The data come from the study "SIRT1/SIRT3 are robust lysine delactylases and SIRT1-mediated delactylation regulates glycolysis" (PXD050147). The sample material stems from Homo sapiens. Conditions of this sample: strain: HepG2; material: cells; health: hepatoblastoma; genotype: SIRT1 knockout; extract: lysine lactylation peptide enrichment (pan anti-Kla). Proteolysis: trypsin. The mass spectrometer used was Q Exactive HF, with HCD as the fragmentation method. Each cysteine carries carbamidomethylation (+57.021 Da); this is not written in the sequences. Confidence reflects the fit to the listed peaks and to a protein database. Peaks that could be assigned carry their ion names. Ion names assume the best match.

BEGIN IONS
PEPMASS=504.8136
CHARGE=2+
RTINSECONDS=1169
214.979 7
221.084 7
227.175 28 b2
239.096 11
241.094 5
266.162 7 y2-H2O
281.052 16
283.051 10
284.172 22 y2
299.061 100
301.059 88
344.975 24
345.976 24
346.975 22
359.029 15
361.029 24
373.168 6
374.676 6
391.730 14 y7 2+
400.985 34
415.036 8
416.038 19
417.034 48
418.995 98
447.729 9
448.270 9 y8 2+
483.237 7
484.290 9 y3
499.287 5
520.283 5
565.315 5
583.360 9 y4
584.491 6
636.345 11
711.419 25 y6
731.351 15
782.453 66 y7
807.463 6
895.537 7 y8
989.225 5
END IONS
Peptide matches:
* LLAGAVK(+72.02)HK | 75%
Observed mass: 1007.613 Da